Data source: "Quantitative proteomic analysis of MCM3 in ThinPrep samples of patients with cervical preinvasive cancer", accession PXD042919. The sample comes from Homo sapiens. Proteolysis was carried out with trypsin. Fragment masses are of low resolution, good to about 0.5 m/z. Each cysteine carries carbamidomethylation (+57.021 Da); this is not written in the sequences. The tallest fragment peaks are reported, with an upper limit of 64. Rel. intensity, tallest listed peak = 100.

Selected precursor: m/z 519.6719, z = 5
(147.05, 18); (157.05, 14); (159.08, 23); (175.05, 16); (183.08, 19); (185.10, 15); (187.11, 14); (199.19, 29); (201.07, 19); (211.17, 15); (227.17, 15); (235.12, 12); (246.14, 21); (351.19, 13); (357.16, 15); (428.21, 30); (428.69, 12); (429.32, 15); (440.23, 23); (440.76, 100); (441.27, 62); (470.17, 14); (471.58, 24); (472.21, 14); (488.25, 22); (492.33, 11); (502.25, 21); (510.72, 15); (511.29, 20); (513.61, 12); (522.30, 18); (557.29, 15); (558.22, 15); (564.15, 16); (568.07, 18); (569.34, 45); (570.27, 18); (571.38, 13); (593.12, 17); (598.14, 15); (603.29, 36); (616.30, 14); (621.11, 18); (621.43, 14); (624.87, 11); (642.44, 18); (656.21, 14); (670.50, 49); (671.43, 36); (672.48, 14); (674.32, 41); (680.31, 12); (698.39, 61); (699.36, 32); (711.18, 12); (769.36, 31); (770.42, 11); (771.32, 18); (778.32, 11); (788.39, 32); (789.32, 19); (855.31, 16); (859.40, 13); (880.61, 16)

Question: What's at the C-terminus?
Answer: Arginine (R).

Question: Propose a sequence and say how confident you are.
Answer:
1. IIDKISPEKLVEWTSPGHMEER, 0.99

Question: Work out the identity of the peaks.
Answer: [(175.05, "y1 +R"), (564.15, "y4 +MEE"), (855.31, "y7 +PGH"), (227.17, "b2 +II"), (470.17, "b4 +DK"), (670.50, "b6 +IS"), (569.34, "b10++"), (199.19, "a2"), (642.44, "a6 or y16+++"), (159.08, "Imm-W")]

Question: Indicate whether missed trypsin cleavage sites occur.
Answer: Count: 2. Location: after K4 and K9.

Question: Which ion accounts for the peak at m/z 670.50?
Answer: m/z 670.50 is b6: the first 6 residues (IIDKIS), charge 1+.

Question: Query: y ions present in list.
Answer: y1, y4 and y7.